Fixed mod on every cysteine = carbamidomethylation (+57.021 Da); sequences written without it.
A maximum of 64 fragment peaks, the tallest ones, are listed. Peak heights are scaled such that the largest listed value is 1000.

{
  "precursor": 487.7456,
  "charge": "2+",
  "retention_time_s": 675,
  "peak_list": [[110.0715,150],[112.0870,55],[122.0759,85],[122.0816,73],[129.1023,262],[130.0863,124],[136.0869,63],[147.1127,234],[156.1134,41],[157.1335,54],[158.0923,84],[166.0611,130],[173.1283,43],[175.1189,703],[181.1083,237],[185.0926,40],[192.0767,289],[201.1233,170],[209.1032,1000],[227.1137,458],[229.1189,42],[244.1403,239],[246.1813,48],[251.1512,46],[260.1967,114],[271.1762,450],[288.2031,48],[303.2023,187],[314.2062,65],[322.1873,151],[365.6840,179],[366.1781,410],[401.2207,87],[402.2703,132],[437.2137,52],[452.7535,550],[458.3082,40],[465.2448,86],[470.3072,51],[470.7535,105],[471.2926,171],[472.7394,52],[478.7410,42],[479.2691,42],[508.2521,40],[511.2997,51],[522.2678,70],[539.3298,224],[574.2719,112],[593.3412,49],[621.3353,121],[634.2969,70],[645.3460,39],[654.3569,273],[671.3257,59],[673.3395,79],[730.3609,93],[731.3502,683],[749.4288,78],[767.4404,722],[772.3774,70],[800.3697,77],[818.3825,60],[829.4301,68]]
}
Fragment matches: 175.12 -> y1 +R, 634.30 -> y5, 731.35 -> y6 +P, 366.18 -> y6^2, 244.14 -> b2 +SR, 511.30 -> b5 +PGL, 671.33 -> b6 +C, 800.37 -> b7 +E, 158.09 -> y1-17, 227.11 -> b2-17, 772.38 -> a7, 478.74 -> prec-18^2, 112.09 -> Imm-R-17
Interpretation: SRPGLCER
Reliability: near certain
Mass error: +0.3 ppm
Cleavages seen: 5 of 7
Stretches of unproven order: S1-R2, G4-L5

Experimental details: Species sampled: Phaffia rhodozyma. The sample: strain: CBS 6938; material: cells; time: 12 h culture; extract: K-ε-GG ubiquitin remnant peptide enrichment. Digest: trypsin. Which instrument and fragmentation? Q Exactive HF-X and HCD.